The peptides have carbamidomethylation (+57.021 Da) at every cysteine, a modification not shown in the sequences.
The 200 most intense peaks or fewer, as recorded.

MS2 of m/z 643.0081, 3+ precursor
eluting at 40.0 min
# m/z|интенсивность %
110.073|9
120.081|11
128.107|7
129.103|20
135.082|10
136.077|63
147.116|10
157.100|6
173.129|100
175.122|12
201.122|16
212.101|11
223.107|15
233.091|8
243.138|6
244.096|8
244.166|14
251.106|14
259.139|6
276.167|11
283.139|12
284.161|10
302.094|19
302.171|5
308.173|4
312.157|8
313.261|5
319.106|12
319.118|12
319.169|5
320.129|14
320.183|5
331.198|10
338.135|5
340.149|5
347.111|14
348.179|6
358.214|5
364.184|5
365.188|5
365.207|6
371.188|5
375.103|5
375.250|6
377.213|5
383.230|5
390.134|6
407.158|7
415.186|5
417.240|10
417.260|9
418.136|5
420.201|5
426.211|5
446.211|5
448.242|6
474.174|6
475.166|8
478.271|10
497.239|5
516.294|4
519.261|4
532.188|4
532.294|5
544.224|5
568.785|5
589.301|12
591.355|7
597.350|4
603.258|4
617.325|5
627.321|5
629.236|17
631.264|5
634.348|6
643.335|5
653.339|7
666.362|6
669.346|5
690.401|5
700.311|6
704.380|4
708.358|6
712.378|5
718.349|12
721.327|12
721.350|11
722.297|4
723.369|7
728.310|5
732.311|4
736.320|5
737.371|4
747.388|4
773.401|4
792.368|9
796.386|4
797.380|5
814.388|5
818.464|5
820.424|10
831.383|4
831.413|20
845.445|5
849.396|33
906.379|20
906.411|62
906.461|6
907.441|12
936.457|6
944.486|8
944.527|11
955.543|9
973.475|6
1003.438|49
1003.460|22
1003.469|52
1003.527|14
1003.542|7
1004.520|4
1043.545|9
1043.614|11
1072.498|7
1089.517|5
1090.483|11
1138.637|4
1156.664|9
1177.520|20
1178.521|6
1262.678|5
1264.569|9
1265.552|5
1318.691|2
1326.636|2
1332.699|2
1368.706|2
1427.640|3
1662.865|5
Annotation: 244.166: y2, 331.198: y3, 478.271: y4, 591.355: y5, 818.464: y8, 955.543: y9, 201.122: b2, 302.171: b3, 129.103: y1-H2O, 157.100: y3-H2O++, 284.161: b3-H2O, 371.188: b4-H2O, 173.129: a2, 110.073: imm(H), 120.081: imm(F)
Ranking:
  TVTSLVSHM[Oxidation]HGAVLFSPK (prob. 90%)
Chemical formula: C86H139N23O25S; Cleavages seen: 8 of 17; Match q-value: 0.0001; Precursor neutral mass: 1926.002 Da

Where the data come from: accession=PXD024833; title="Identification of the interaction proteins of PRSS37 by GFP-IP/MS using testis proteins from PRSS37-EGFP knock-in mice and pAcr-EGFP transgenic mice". The sample was prepared from Mus musculus. Conditions of this sample: material: testis; genotype: PRSS37-EGFP knock-in heterozygous; extract: anti-GFP immunoprecipitation. The sample was digested using trypsin. Acquisition instrument: TripleTOF 5600.